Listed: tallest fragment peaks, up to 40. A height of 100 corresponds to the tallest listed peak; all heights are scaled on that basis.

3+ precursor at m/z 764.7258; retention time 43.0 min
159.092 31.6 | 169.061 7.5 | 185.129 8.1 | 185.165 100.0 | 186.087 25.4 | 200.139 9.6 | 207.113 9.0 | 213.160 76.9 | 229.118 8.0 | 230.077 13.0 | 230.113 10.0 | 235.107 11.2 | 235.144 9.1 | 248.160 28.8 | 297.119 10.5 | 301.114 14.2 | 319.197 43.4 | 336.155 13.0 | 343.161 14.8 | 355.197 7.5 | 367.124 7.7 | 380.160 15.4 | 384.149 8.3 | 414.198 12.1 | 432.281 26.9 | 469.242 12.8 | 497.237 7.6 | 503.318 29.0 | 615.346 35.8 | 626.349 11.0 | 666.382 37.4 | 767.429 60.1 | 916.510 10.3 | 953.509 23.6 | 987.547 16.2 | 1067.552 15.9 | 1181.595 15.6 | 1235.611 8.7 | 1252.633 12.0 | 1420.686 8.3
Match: LVIDNATQGQANNWTYALATK
Reliability: 99%
PTMs: none; Formula: C101H158N28O33; Mass error: +0.4 ppm; Explained intensity: 81%; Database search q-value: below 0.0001; From protein: GlcNAc-binding protein A (gbpA, B6EQB6); Protein positions: 252-272
Peak assignments:
159.092: W immonium
185.129: int. AL
185.165: a2
186.087: int. NA
207.113: int. YA-28
213.160: b2
229.118: int. ID
230.077: int. DN
230.113: int. TQ
235.107: int. YA
248.160: y2
301.114: int. DNA
319.197: y3
336.155: int. TYA
343.161: int. IDN
414.198: int. IDNA
432.281: y4
503.318: y5
626.349: b6
666.382: y6
767.429: y7
953.509: y8
1067.552: y9
1181.595: y10
1235.611: y11-17
1252.633: y11
1420.686: y13-17

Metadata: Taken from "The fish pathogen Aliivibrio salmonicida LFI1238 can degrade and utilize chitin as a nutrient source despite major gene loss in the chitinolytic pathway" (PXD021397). The sample under study is from Aliivibrio salmonicida LFI1238. Conditions of this sample: strain: LFI1238; medium: minimal medium with 1% beta-chitin as sole carbon source; time: mid-exponential phase. Proteins were proteolysed with trypsin. Fragmentation was carried out by HCD, with Q Exactive as the instrument.